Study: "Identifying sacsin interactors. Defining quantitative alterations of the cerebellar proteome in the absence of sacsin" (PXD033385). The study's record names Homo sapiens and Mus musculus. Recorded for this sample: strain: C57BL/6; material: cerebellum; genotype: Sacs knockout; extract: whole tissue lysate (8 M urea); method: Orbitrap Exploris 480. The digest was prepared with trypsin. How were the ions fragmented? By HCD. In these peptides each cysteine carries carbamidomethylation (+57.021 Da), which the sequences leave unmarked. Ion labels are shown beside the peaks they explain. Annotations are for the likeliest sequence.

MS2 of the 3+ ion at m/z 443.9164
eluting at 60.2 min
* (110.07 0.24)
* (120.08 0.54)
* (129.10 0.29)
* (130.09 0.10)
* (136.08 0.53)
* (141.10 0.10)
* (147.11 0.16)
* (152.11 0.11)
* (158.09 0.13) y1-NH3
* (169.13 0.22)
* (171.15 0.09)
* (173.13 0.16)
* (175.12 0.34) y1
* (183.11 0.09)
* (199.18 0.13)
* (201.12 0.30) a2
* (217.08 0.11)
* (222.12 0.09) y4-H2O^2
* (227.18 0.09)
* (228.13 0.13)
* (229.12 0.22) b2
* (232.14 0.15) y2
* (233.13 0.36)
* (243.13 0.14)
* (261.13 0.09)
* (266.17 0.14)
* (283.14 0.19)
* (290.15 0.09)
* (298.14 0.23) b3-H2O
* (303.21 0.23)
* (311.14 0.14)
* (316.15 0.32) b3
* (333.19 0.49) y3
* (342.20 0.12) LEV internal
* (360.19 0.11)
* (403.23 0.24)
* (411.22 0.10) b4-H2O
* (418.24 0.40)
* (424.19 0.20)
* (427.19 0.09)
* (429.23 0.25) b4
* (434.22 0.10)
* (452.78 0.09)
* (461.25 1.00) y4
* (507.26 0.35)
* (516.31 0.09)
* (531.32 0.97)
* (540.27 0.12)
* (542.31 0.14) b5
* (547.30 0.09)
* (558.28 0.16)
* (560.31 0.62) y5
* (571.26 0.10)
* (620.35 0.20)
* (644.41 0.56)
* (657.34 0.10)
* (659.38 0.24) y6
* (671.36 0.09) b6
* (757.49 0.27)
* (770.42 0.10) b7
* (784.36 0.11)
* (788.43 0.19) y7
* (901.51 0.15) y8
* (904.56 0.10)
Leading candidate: IDSILEVVQTGR (confidence 99%)
Formula: C57H100N16O20; Matched intensity: 37%; Cleavages seen: 10 of 11; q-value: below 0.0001; Neutral mass: 1328.727 Da
Probable co-eluting peptide: M[Oxidation]IYFLLLDRK (3+, m/z 443.25): y1 = 147.11, b2 = 261.13, y2 = 303.21, y3 = 418.24, b3 = 424.19, y4 = 531.32, b4 = 571.26, y5 = 644.41, y6 = 757.49, y7 = 904.56